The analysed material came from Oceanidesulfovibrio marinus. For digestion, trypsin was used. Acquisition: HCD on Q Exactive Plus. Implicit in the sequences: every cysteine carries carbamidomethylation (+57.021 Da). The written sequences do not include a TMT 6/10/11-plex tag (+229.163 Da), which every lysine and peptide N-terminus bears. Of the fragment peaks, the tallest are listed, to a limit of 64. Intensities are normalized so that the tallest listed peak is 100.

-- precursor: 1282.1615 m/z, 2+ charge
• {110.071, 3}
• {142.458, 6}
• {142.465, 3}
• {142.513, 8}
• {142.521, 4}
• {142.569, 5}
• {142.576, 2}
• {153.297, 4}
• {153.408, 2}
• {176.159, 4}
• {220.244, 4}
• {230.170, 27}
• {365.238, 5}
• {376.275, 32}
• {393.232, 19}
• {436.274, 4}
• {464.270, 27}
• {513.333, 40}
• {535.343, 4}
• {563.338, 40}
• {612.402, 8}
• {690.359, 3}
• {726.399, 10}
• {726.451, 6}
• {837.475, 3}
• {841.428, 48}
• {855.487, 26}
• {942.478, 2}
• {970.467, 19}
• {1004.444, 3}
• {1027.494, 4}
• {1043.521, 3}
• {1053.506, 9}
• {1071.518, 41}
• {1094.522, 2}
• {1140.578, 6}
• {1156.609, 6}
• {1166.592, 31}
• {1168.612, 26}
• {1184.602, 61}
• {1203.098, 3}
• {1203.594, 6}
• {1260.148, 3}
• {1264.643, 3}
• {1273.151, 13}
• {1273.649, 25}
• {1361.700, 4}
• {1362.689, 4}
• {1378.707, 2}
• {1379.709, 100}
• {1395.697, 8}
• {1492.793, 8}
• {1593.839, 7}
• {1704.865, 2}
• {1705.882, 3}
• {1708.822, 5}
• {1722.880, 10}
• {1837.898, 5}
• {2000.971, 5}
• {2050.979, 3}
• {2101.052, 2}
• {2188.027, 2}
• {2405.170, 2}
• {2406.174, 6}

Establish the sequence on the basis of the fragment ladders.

The precursor ion at m/z 1282.1615 carries charge 2+, so its neutral mass is 2562.308 Da.

y series (read from the C-terminus; start 19.018, water plus a proton):
y1 376.275: +357.257 = K(+229.16)
y2 513.333: +137.058 = H
y3 612.402: +99.069 = V
y4 726.451: +114.049 = N
y5 855.487: +129.036 = E
y? 1168.612: +313.125 = an unresolved gap
y? 1379.709: +211.097 = a gap that fits N + P (order open)
y? 1492.793: +113.084 = L/I
y? 1593.839: +101.046 = T
y? 1722.880: +129.041 = E
y? 2000.971: +278.091 = a gap that fits D + Y, or F + M, or M + M(+15.99) (order open)
Intact peptide (MH+) less the final y ion: 562.34 = an unresolved gap

b ladder as read from the N-terminus, with a proton (1.007) as the base:
b1 393.232: +392.225 = Y with the terminal +229.16
b2 464.270: +71.038 = A
b3 563.338: +99.068 = V
b4 726.399: +163.061 = Y
b5 841.428: +115.029 = D
b6 970.467: +129.039 = E
b7 1071.518: +101.051 = T
b8 1184.602: +113.084 = L/I
b10 1395.697: +211.095 = a gap that fits N + P (order open)
b? 1708.822: +313.125 = an unresolved gap
b? 2050.979: +342.157 = an unresolved gap
b? 2188.027: +137.048 = H
From the last b ion up to MH+ less water: 357.28 = K(+229.16)

Sequence with mass gaps: YAVYDETL<211.095><313.125>ENVHK. Leu and Ile weigh the same, so both are written L.

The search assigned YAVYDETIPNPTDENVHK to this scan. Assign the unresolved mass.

211.095 Da is PN, whose residues add up to 211.096.
313.125 Da is PTD, whose residues add up to 313.127.
The whole peptide comes to 2562.301 Da, against 2562.308 measured.

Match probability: 99%
Interpreted peaks:
mz,ion
376.28,y1
513.33,y2
612.40,y3
726.45,y4
855.49,y5
1168.61,y8
1379.71,y10
690.36,y10++
1492.79,y11
1593.84,y12
1722.88,y13
2000.97,y15
393.23,b1
464.27,b2
563.34,b3
726.40,b4
841.43,b5
970.47,b6
1071.52,b7
1184.60,b8
1395.70,b10
1708.82,b13
2050.98,b16
2188.03,b17
1094.52,b17++
837.48,y5-H2O
1264.64,y9-H2O
1361.70,y10-H2O
1362.69,y10-NH3
1704.87,y13-H2O
1053.51,b7-H2O
1166.59,b8-H2O
365.24,a1
436.27,a2
535.34,a3
942.48,a6
1043.52,a7
1156.61,a8
1273.15,p-H2O++
1273.65,p-NH3++
110.07,imm. H
230.17,cleaved tag
1705.88,y13-H2O iso1